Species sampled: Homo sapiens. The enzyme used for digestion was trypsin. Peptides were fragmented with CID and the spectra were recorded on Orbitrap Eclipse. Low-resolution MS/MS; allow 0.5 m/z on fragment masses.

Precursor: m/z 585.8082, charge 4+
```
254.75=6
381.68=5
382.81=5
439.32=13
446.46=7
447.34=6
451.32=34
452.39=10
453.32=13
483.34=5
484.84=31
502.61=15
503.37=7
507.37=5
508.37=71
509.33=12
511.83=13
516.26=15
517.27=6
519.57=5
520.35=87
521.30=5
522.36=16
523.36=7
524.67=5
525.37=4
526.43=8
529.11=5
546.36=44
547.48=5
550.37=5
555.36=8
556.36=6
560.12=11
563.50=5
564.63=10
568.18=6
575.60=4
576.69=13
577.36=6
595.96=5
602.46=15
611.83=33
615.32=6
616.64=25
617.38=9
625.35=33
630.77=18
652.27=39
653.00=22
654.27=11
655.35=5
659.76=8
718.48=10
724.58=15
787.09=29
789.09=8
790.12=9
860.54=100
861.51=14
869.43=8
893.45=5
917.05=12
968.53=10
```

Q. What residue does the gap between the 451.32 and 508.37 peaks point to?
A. The observed gap, 57.05, agrees with the residue mass of glycine (G), 57.02.

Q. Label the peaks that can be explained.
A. 254.75 y2²⁺; 451.32 y1; 452.39 y1 13C; 453.32 y5²⁺; 508.37 y2; 509.33 y2 13C; 526.43 y10³⁺; 546.36 y6²⁺; 595.96 y7²⁺; 617.38 b3-H2O; 625.35 b8²⁺; 659.76 y8²⁺; 718.48 b9²⁺; 724.58 y9²⁺; 787.09 b10²⁺; 789.09 y10²⁺; 860.54 b11²⁺; 893.45 b5; 917.05 b12²⁺

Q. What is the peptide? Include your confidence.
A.
  [TMTpro]-ESNEEEQVWHFLGK[TMTpro] | 0.99

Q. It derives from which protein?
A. Inorganic pyrophosphatase 2, mitochondrial (PPA2, Q9H2U2), residues 321 to 334.

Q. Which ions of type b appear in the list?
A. b5, b8, b9, b10, b11 and b12.